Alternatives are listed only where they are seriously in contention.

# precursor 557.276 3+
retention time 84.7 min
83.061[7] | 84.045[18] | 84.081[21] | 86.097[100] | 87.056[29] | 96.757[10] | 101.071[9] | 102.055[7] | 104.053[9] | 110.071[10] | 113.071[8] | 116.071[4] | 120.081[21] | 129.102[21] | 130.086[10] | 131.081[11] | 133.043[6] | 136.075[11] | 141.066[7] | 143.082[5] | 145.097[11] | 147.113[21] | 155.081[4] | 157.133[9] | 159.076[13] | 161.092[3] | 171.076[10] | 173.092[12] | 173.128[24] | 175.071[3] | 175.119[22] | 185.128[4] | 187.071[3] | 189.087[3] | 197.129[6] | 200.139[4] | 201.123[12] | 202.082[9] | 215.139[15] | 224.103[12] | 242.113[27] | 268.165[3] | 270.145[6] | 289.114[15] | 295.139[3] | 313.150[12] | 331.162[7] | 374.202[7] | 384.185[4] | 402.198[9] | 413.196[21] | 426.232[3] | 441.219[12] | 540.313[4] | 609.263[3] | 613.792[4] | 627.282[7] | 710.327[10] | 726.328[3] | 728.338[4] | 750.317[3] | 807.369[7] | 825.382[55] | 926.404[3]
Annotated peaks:
y1 +R: 175.119
y3 +HE: 441.219
y5 +AD: 627.282
y6 +T: 728.338
y7 +P: 825.382
y7 2+: 413.196
y11 2+: 613.792
b2 +AS: 159.076
b4 +TA: 331.162
y6-H2O: 710.327
y7-H2O: 807.369
b2-H2O: 141.066
b3-H2O: 242.113
b4-H2O: 313.150
b5-H2O: 426.232
a2: 131.081
internal TA-CO: 145.097
internal TA-H2O: 155.081
internal AI-CO: 157.133
internal ST-CO: 161.092
internal ST-H2O: 171.076
internal TA: 173.092
internal IS-CO: 173.128
internal SS: 175.071
internal AI: 185.128
internal AD: 187.071
internal ST: 189.087
internal IS: 201.123
internal SN: 202.082
internal PTA: 270.145
internal SSN: 289.114
internal ISSN: 402.198
imm(E-H2O): 84.045
imm(L/I): 86.097
imm(N): 87.056
imm(E): 102.055
imm(H): 110.071
Candidates:
1) ASTAISSNLPTADHER, 0.99
Modified residues: none | Elemental formula: C68H112N22O27 | Intensity explained: 69% | Bonds covered: 8 of 15 | Precursor neutral mass: 1668.806 Da | Stretches of unproven order: A1-S2, T3-A4, S6-L9, A12-D13, H14-E15

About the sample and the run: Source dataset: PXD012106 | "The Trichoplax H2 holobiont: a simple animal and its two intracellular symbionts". In terms of species, the sample is from Trichoplax sp. H2. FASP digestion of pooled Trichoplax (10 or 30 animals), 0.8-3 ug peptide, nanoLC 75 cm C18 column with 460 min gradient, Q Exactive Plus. The proteins were cleaved with trypsin. Which fragmentation method? HCD.